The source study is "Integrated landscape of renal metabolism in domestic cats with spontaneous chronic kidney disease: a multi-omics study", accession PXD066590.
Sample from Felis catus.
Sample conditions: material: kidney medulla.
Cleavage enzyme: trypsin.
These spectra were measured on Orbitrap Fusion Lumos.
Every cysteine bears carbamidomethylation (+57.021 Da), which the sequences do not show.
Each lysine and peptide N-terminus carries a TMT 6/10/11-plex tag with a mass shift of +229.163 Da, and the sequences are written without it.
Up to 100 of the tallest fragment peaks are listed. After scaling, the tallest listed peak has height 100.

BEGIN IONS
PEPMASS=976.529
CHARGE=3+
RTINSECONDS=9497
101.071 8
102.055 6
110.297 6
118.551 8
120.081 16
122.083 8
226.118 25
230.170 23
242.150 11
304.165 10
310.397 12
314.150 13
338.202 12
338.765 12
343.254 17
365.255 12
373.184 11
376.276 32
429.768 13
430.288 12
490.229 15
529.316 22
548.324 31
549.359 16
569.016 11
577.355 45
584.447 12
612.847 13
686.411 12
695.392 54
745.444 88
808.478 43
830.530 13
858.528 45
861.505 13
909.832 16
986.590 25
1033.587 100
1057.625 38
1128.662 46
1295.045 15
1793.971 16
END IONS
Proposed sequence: ISFPAIQAAPSFSNSFPQIFGDK (near certain, 99%)
Bond coverage: 13 of 22
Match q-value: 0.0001
Source protein: Tryptophan--tRNA ligase, cytoplasmic (WARS1, A0ABI7XNA1)
Location: 283-305
Protein's organism: Felis catus
Precursor neutral mass: 2926.565 Da
Fragment matches: Q immonium at 101.071 | F immonium at 120.081 | internal PQ at 226.118 | cleaved tag at 230.170 | internal IQ at 242.150 | b1 at 343.254 | internal FPQ at 373.184 | y1 at 376.276 | b2 at 430.288 | y3 at 548.324 | a3 at 549.359 | b3 at 577.355 | y4 at 695.392 | b5 at 745.444 | y5 at 808.478 | a6 at 830.530 | b6 at 858.528 | b7 at 986.590 | y7 at 1033.587 | b8 at 1057.625 | b9 at 1128.662